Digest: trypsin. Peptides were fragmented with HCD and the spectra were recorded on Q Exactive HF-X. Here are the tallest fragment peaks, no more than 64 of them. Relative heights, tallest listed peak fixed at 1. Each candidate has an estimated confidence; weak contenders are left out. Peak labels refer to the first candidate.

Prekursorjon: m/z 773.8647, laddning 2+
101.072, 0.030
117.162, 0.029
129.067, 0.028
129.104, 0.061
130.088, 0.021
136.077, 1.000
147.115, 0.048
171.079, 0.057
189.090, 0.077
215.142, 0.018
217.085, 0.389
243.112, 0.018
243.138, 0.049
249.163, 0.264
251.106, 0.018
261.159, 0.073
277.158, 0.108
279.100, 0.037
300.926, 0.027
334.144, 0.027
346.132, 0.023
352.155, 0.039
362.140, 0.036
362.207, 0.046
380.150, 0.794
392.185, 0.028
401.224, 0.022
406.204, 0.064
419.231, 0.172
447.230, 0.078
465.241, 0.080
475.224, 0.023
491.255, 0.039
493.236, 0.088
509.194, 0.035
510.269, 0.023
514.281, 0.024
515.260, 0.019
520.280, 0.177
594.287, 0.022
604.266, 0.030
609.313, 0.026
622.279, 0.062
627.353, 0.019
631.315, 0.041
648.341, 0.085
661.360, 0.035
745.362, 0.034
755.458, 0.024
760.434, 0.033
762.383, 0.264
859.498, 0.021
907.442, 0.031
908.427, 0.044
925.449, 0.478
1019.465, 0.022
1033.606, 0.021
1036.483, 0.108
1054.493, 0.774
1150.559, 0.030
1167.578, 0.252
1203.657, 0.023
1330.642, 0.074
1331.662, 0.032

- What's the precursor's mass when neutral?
  First m/z − 1.00728, then × 2: 1545.715 Da.

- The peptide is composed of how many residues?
  Its length is 13 residues.

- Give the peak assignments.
  101.072 immonium Q
129.104 y1-H2O+
130.088 y1-NH3+
136.077 immonium Y
147.115 y1+
189.090 a2+
215.142 internal IE-CO
217.085 b2+
243.112 internal NQ
243.138 internal IE
249.163 internal YI-CO
251.106 internal DY-CO
261.159 y2+
277.158 internal YI
279.100 internal DY
352.155 a3+
362.140 b3-H2O+
362.207 y3+
380.150 b3+
392.185 internal DYI
406.204 internal YIE
419.231 y4+
465.241 a4+
475.224 b4-H2O+
493.236 b4+
520.280 y5+
594.287 a5+
604.266 b5-H2O+
622.279 b5+
631.315 y6-NH3+
648.341 y6+
745.362 y7-NH3+
762.383 y7+
907.442 y8-H2O+
908.427 y8-NH3+
925.449 y8+
1036.483 y9-H2O+
1054.493 y9+
1150.559 y10-NH3+
1167.578 y10+
1330.642 y11+

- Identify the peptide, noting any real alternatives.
  TDYIEYNQTGTNK
Assignment confidence: 0.99
Likely also present: NTQTNEVVAVGSEAK [z=2] - y5+ 491.255, y7+ 661.360, y8+ 760.434, y9+ 859.498